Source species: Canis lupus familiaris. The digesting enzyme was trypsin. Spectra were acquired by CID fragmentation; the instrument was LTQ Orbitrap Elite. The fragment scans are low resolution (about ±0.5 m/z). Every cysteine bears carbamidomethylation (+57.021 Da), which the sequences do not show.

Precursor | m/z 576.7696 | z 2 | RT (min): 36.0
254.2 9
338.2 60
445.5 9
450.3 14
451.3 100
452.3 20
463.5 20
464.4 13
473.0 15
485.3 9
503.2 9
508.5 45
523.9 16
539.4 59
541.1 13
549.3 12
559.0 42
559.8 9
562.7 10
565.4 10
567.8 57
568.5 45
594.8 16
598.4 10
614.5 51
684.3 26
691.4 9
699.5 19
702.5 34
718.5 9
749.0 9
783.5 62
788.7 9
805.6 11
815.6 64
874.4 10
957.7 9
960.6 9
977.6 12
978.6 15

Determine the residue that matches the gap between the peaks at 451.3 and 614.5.
The gap is 163.2, which matches tyrosine (Y), residue mass 163.1.

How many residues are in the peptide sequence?
9 residues in total.

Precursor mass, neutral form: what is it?
The expression (m/z − 1.00728) × 2 evaluates to 1151.525 Da.

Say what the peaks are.
338.2  y(2) +YR
451.3  y(3) +L
614.5  y(4) +Y
473.0  y(7)++ +QDS
539.4  b(5)
702.5  b(6) +Y
815.6  b(7) +L
978.6  b(8) +Y
960.6  b(8)-H2O
684.3  b(6)-H2O or y(5)-NH3
567.8  parent-H2O++

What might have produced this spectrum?
(pyro)-QPQDSYLYR
P(correct): 0.99

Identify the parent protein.
Tyrosine-protein kinase receptor (IGF1R, A0A8C0Z5V2), residues 709 to 717.

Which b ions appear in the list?
b5, b6, b7 and b8.

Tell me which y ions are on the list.
y2, y3, y4 and y7.

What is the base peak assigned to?
The peak at m/z 451.3 is y(3): the last 3 residues (LYR), charge 1+.